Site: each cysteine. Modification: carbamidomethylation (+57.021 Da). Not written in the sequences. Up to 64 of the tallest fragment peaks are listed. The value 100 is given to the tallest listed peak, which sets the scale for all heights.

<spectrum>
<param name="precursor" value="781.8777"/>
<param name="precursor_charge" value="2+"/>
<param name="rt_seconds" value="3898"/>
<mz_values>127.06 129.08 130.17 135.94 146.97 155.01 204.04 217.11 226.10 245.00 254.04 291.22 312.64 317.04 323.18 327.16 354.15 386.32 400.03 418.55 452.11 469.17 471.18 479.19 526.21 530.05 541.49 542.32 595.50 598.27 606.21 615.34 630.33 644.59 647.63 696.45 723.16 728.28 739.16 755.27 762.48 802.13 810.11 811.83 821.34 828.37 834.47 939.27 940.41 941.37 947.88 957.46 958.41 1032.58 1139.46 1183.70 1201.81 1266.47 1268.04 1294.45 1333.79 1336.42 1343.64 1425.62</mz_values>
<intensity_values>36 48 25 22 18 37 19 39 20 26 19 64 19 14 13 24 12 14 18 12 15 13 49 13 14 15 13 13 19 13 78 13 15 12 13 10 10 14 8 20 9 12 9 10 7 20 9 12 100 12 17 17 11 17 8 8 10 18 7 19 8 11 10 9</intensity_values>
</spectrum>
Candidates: none found
Measured neutral mass: 1561.741 Da

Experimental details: Species of origin: Danio rerio. Digestion of the proteins employed trypsin. Instrument used: LTQ Orbitrap. Fragmentation used: HCD. Low-resolution MS/MS; allow 0.5 m/z on fragment masses.